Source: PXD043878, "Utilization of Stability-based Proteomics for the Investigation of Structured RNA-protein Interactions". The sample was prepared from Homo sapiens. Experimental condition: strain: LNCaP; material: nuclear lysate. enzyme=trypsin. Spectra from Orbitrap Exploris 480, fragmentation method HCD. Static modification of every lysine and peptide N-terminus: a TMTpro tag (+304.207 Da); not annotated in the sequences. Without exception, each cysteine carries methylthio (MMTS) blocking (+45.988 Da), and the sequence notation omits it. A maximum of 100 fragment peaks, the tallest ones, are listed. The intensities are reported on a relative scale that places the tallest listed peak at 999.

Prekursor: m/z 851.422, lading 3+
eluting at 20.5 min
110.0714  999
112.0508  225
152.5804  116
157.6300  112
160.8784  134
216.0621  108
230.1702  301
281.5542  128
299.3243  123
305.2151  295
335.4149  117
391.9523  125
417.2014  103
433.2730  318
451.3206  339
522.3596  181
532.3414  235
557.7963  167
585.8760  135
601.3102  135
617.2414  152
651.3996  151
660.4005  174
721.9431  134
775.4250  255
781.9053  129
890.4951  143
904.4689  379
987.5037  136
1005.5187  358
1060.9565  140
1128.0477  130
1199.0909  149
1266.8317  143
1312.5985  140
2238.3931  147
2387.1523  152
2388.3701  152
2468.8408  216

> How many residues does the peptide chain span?
17 residues in total.

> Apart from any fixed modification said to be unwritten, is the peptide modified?
No.

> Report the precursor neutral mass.
Subtract 1.00728 from the m/z and multiply the result by 3: 2551.244 Da.

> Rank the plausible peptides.
QVQDETHSETADQQEAK
Match confidence: very high

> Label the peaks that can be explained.
110.0714 [imm. H] | 305.2151 [intact tag] | 433.2730 [b1] | 451.3206 [y1] | 522.3596 [y2] | 532.3414 [b2] | 651.3996 [y3] | 660.4005 [b3] | 775.4250 [b4] | 890.4951 [y5-NH3] | 904.4689 [b5] | 987.5037 [b6-H2O] | 1005.5187 [b6]

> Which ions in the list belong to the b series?
b1, b2, b3, b4, b5 and b6.

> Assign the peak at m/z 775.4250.
The ion b4 accounts for m/z 775.4250: the first 4 residues (QVQD), charge 1+.

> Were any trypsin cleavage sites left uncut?
Zero missed sites.